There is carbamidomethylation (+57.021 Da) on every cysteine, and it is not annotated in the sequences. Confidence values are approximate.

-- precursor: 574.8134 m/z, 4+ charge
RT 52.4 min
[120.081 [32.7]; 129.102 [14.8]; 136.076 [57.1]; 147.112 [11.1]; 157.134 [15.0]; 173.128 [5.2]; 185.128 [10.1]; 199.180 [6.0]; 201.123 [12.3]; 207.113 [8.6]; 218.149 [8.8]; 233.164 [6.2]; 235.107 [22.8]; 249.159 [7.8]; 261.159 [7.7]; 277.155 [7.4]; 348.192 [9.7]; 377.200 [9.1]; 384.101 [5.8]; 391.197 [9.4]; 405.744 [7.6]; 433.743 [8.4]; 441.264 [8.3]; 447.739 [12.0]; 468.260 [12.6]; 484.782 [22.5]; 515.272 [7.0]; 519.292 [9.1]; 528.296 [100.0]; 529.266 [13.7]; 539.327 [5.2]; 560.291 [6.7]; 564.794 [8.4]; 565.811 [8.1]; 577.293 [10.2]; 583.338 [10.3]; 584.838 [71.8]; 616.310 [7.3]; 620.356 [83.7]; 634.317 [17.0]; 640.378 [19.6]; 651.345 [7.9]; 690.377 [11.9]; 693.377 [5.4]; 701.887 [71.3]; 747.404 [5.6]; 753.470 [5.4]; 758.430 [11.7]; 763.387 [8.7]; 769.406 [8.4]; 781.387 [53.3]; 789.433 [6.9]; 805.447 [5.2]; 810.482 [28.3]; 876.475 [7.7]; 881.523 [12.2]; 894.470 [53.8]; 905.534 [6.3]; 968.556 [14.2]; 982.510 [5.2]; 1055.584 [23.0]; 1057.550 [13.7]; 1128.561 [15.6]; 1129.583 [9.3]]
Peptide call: GFKETAFLYAISSAGLTHALAK
Estimated probability: 0.99
Elemental formula: C107H166N26O30; Calculated monoisotopic mass: 2295.2263 Da; Mass error: -0.8 ppm; Bond coverage: 14 of 21; Measured neutral mass: 2295.224 Da; Order not fixed by the main ion series: G1-A6, H18-L20
Peak labels: 147.112 (y1 +K), 218.149 (y2 +A), 539.327 (y5 +HAL), 640.378 (y6 +T), 753.470 (y7 +L), 810.482 (y8 +G), 405.744 (y8++), 881.523 (y9 +A), 441.264 (y9++), 968.556 (y10 +S), 484.782 (y10++), 1055.584 (y11 +S), 528.296 (y11++), 584.838 (y12++ +I), 620.356 (y13++ +A), 701.887 (y14++ +Y), 468.260 (y14+++), 758.430 (y15++ +L), 634.317 (b6), 781.387 (b7 +F), 391.197 (b7++), 894.470 (b8 +L), 447.739 (b8++), 529.266 (b9++ +Y), 1128.561 (b10 +A), 564.794 (b10++), 129.102 (y1-H2O), 201.123 (y2-NH3), 519.292 (y11-H2O++), 693.377 (y14-NH3++), 616.310 (b6-H2O), 763.387 (b7-H2O), 157.134 (internal AI-CO), 185.128 (internal AI), 207.113 (internal YA-CO), 233.164 (internal FL-CO), 235.107 (internal YA), 249.159 (internal LY-CO), 261.159 (internal FL), 277.155 (internal LY), 348.192 (internal LYA), 120.081 (immonium F), 136.076 (immonium Y)

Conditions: Experimental condition: run type: standard. The data were collected using HCD fragmentation. The peptides are synthetic standards.